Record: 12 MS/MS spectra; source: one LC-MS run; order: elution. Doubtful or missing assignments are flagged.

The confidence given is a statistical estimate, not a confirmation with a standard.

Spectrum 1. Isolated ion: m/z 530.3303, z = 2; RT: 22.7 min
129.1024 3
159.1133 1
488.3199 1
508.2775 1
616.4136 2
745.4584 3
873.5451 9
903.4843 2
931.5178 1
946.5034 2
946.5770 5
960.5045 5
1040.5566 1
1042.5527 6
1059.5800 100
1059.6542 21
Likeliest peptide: SVKEKVTRI
Confidence: 90%
Formula: C46H86N14O14; Calculated mass: 1058.6448 Da; Backbone bonds with an ion: 4 of 8
What each peak is: 1059.6542 [precursor] | 873.5451 [y7] | 745.4584 [y6] | 616.4136 [y5] | 159.1133 [a2] | 488.3199 [y4]

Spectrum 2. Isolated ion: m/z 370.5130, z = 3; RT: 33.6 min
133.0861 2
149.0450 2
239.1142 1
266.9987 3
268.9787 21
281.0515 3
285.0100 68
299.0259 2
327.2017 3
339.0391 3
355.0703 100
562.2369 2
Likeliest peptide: THEGHITSDL
Confidence: 60%
What each peak is: 562.2369 [b5] | 239.1142 [b2]

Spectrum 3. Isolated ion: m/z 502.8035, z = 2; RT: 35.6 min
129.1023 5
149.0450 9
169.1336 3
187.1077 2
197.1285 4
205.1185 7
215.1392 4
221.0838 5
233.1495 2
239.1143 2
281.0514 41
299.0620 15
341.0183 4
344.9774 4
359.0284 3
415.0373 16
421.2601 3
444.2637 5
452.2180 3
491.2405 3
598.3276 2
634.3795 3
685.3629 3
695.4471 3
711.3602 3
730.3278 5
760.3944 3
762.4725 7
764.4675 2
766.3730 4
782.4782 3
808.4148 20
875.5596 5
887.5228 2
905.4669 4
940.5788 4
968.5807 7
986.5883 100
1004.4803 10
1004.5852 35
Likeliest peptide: ELKKTLSSV
Confidence: 90%
Formula: C44H81N11O15; Calculated mass: 1003.5914 Da; Backbone bonds with an ion: 5 of 8
What each peak is: 205.1185 [y2] | 762.4725 [y7] | 875.5596 [y8] | 444.2637 [b8 2+] | 215.1392 [a2] | 782.4782 [b7-H2O] | 695.4471 [b6-H2O] | 634.3795 [y6] | 887.5228 [b8] | 187.1077 [y2-H2O]

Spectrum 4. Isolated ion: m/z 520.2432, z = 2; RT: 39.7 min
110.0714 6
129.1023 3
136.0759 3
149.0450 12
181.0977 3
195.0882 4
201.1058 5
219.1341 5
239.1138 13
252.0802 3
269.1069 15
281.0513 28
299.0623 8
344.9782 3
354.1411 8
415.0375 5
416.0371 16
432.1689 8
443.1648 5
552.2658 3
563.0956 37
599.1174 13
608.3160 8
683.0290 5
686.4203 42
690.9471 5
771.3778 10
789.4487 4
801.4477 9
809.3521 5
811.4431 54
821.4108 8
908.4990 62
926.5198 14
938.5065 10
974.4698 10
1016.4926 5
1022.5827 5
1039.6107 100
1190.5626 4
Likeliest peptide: MHYPNGHAI
Confidence: 90%
Formula: C46H66N14O12S; Calculated mass: 1038.4705 Da; Backbone bonds with an ion: 2 of 8
What each peak is: 269.1069 [b2] | 771.3778 [y7] | 608.3160 [y6] | 432.1689 [b3] | 110.0714 [imm. H] | 136.0759 [imm. Y]

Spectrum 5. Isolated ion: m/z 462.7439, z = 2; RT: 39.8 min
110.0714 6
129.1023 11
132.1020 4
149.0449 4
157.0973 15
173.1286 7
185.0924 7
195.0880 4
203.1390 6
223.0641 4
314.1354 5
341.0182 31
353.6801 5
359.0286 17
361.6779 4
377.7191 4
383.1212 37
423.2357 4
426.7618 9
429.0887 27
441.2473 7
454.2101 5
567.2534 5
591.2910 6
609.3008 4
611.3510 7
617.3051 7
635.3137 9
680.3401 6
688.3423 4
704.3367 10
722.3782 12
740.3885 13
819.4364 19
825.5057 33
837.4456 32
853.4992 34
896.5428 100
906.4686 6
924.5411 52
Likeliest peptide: SPEAVHTAL
Confidence: 99%
Formula: C40H65N11O14; Calculated mass: 923.4712 Da; Backbone bonds with an ion: 6 of 8
What each peak is: 837.4456 [y8] | 819.4364 [y8-H2O] | 157.0973 [a2] | 740.3885 [y7] | 722.3782 [y7-H2O] | 704.3367 [b7-H2O] | 635.3137 [internal PEAVHT] | 185.0924 [b2] | 611.3510 [y6] | 441.2473 [y4] | 203.1390 [y2] | 110.0714 [imm. H] | 314.1354 [b3] | 132.1020 [y1] | 423.2357 [y4-H2O] | 361.6779 [b7 2+]

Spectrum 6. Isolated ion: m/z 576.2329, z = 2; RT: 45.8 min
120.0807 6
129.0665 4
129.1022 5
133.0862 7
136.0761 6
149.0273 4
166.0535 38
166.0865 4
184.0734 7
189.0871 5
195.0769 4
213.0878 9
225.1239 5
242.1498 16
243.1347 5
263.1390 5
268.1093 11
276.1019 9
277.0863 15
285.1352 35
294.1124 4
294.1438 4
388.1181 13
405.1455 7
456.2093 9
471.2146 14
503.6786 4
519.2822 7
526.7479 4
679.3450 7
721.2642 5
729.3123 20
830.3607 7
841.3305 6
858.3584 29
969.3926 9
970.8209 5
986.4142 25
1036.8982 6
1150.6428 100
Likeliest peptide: FHWSGNEQM[Oxidation]
Confidence: 99%
Formula: C50H66N14O16S; Calculated mass: 1150.4502 Da; Backbone bonds with an ion: 5 of 8
What each peak is: 166.0535 [y1] | 285.1352 [b2] | 858.3584 [b7] | 986.4142 [b8] | 729.3123 [b6] | 277.0863 [y2-NH3] | 471.2146 [b3] | 969.3926 [b8-NH3] | 276.1019 [y2-H2O] | 405.1455 [y3-H2O] | 830.3607 [a7] | 841.3305 [b7-NH3] | 120.0807 [imm. F] | 294.1124 [y2]

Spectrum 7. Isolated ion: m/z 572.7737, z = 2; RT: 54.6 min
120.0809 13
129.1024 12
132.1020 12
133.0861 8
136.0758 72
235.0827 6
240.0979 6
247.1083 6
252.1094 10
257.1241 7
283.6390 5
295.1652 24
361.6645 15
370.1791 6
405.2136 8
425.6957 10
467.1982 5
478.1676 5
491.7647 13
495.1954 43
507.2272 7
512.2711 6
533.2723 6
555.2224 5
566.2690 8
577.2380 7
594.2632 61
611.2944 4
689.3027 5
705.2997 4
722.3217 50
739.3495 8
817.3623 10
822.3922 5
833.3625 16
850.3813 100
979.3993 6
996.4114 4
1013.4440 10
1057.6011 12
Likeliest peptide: NHDGAVQQYI
Confidence: 99%
Formula: C49H73N15O17; Calculated mass: 1143.5309 Da; Backbone bonds with an ion: 6 of 9
What each peak is: 850.3813 [b8] | 136.0758 [imm. Y] | 594.2632 [b6] | 722.3217 [b7] | 495.1954 [b5] | 295.1652 [y2] | 361.6645 [b7 2+] | 132.1020 [y1] | 252.1094 [b2] | 1013.4440 [b9] | 425.6957 [b8 2+] | 405.2136 [y3-H2O] | 566.2690 [a6] | 257.1241 [internal QQ] | 577.2380 [b6-NH3] | 507.2272 [b9 2+] | 533.2723 [y4-H2O] | 235.0827 [b2-NH3] | 478.1676 [b5-NH3] | 467.1982 [a5] | 996.4114 [b9-NH3] | 705.2997 [b7-NH3]

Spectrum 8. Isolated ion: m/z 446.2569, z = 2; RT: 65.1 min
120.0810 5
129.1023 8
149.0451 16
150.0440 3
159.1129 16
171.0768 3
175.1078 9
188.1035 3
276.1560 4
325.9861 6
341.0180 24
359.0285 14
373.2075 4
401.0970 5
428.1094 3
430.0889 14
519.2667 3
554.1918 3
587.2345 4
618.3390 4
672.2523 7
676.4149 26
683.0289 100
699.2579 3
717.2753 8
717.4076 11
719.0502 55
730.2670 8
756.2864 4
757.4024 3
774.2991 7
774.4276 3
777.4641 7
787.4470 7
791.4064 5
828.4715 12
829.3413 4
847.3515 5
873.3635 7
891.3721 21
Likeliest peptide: NTFRVVGV
Confidence: 99%
Formula: C40H66N12O11; Calculated mass: 890.4974 Da; Backbone bonds with an ion: 6 of 7
What each peak is: 676.4149 [y6] | 717.4076 [b6] | 175.1078 [y2] | 777.4641 [y7] | 120.0810 [imm. F] | 618.3390 [b5] | 774.4276 [b7] | 188.1035 [a2] | 519.2667 [b4] | 757.4024 [b7-NH3]

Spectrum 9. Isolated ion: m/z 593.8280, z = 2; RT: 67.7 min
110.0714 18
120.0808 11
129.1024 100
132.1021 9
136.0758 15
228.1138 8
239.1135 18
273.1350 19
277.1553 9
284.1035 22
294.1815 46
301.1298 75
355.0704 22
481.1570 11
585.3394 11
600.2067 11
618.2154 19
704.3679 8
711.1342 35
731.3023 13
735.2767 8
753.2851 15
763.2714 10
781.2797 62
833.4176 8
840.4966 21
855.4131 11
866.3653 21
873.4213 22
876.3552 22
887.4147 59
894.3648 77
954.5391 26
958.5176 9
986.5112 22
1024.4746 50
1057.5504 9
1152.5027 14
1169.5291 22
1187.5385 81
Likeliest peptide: THLDLIEAKF
Confidence: 60%
What each peak is: 294.1815 [y2] | 110.0714 [imm. H] | 239.1135 [b2] | 120.0808 [imm. F] | 277.1553 [y2-NH3]
Probable second peptide in the scan: YHSDDYIKF, charge 2, m/z 594.27; its peaks: 301.1298 [b2] | 618.2154 [b5] | 781.2797 [b6] | 887.4147 [y7] | 894.3648 [b7] | 1024.4746 [y8]

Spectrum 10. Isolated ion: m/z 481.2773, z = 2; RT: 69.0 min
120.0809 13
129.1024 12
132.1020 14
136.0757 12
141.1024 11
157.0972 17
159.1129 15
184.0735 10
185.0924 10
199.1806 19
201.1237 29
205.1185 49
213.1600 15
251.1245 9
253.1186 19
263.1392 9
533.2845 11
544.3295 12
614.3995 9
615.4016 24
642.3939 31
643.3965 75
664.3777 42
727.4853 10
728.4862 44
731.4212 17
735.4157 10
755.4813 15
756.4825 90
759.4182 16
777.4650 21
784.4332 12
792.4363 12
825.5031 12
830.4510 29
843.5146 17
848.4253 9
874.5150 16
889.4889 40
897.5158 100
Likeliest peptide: SPLPHVGAAL
Confidence: 99%
Formula: C44H72N12O12; Calculated mass: 960.5393 Da; Backbone bonds with an ion: 5 of 9
What each peak is: 664.3777 [y7] | 830.4510 [b9] | 777.4650 [y8] | 157.0972 [a2] | 731.4212 [a8] | 874.5150 [y9] | 759.4182 [b8] | 132.1020 [y1] | 185.0924 [b2]

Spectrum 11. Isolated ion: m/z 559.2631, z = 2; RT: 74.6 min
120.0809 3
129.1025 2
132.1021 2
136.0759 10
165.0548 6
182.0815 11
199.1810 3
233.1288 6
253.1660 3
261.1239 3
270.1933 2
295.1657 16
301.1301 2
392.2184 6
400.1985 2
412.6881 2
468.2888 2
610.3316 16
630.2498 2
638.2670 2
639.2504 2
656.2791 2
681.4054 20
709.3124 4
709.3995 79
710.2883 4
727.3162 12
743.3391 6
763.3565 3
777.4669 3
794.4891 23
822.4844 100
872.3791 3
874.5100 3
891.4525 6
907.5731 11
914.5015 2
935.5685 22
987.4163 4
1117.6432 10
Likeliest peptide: YHVDDLENL
Confidence: 90%
Formula: C49H72N12O18; Calculated mass: 1116.5088 Da; Backbone bonds with an ion: 6 of 8
What each peak is: 136.0759 [imm. Y] | 743.3391 [b6] | 872.3791 [b7] | 630.2498 [b5] | 132.1021 [y1] | 301.1301 [b2] | 400.1985 [b3]

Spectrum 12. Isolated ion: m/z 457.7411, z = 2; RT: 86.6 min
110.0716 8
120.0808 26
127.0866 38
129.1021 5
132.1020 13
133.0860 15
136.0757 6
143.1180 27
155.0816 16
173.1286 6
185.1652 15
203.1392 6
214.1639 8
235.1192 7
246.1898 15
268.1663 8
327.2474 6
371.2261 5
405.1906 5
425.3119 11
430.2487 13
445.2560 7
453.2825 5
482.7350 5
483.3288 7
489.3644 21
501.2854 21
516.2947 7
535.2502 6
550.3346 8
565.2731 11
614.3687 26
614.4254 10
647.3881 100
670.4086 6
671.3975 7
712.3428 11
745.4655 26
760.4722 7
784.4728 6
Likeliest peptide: AHEGGIFAL
Confidence: 90%
Formula: C42H63N11O12; Calculated mass: 913.4658 Da; Backbone bonds with an ion: 3 of 8
What each peak is: 120.0808 [imm. F] | 132.1020 [y1] | 565.2731 [b6] | 712.3428 [b7] | 110.0716 [imm. H] | 203.1392 [y2]

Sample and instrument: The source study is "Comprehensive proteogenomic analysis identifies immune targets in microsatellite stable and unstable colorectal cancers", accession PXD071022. Sample source (organism): Homo sapiens. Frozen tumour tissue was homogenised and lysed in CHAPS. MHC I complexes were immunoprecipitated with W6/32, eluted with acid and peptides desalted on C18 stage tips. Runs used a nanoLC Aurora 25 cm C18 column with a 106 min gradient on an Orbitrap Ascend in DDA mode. Experimental condition: material: primary tumor tissue (colon); clinical group: colorectal adenocarcinoma; extract: HLA class I peptides (W6/32 immunoprecipitation). The analysis was done without digesting the sample with a protease. Data were collected on Orbitrap Ascend.